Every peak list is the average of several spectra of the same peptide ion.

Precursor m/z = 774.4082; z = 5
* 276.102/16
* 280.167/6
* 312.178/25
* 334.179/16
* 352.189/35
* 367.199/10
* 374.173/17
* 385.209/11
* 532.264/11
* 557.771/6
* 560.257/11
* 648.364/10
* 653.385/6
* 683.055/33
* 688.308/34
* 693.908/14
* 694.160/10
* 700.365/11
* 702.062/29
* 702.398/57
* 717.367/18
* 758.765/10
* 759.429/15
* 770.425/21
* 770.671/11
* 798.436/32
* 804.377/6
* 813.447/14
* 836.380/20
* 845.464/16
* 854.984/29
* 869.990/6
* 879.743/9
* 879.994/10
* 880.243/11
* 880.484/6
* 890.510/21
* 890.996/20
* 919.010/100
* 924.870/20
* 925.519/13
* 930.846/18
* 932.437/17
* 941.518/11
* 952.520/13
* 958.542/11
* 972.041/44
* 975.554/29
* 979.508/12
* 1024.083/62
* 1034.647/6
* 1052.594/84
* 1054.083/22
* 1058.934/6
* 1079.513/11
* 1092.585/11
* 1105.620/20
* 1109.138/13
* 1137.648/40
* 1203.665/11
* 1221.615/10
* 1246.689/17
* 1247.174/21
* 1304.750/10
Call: LMPEFWQFPTVSMGLGPIGAIYQAKFLKYLEHR (confidence 0.99)
Mods: none
Formula: C185H275N43O44S2
Organism: Escherichia coli
Residues the ladder does not order: L1-W6, P9-V11, S12-M13, Y22-Q23, A24-K25, Y29-E31, H32-R33
Ions assigned: 276.102 internal SMG, 312.178 y2, 374.173 internal PEF, 385.209 internal PTVS, 560.257 internal PEFW, 683.055 y17+++, 688.308 internal PEFWQ, 702.062 y18+++, 702.398 y18+++ isotope, 717.367 y5, 758.765 y20+++, 798.436 y12++, 804.377 b6, 845.464 y6, 854.984 y13++, 890.510 y14++, 919.010 y15++, 932.437 b7, 941.518 y7-NH3, 958.542 y7, 975.554 y16++, 1024.083 y17++, 1052.594 y18++, 1079.513 b8, 1105.620 y8, 1109.138 y19++, 1137.648 y20++, 1246.689 y22++, 1247.174 y22++ isotope, 1304.750 y10

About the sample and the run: The sample derives from Escherichia coli. The spectra were recorded with HCD fragmentation.